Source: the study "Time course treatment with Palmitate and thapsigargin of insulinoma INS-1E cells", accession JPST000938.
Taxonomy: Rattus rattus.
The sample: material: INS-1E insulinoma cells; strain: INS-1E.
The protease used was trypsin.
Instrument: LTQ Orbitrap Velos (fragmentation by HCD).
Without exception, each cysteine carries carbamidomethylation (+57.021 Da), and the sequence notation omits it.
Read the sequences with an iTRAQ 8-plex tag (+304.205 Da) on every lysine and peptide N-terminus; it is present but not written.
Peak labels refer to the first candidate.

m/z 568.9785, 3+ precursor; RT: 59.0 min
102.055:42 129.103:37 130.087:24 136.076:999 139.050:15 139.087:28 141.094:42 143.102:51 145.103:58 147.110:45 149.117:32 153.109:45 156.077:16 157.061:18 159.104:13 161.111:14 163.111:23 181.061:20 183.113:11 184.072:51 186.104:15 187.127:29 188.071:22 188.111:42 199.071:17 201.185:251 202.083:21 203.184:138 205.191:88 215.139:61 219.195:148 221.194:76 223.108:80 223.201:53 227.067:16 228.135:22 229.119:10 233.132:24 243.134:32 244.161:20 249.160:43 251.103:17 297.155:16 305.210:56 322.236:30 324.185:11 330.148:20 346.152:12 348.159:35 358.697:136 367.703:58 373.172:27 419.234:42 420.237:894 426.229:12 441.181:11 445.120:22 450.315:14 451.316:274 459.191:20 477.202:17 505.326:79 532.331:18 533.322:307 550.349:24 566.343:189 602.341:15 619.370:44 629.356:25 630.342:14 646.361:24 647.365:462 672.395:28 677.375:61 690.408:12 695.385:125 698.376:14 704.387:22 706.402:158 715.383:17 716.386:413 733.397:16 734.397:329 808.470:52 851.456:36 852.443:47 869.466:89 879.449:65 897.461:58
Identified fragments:
m/z 451.316: y(1)
m/z 566.343: y(2)
m/z 695.385: y(3)
m/z 808.470: y(4)
m/z 420.237: b(1)
m/z 533.322: b(2)
m/z 647.365: b(3)
m/z 734.397: b(4)
m/z 897.461: b(5)
m/z 677.375: y(3)-H2O
m/z 629.356: b(3)-H2O
m/z 630.342: b(3)-NH3
m/z 716.386: b(4)-H2O
m/z 879.449: b(5)-H2O
m/z 505.326: a(2)
m/z 619.370: a(3)
m/z 706.402: a(4)
m/z 869.466: a(5)
m/z 184.072: int. NS-H2O
m/z 202.083: int. NS
m/z 215.139: int. LE-CO
m/z 223.108: int. SY-CO
m/z 228.135: int. LN
m/z 243.134: int. LE
m/z 251.103: int. SY
m/z 102.055: Imm-E
m/z 136.076: Imm-Y
m/z 305.210: whole tag
Top hit: DLNSYLEDK (confident)
Calculated monoisotopic mass: 1703.9191 Da
Error: -3.2 ppm
Bond coverage: 8 of 8
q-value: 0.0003
Protein match: Eukaryotic translation elongation factor 1 epsilon 1 (Eef1e1, A0A8I6A4G8)
Order not shown by the fragments: none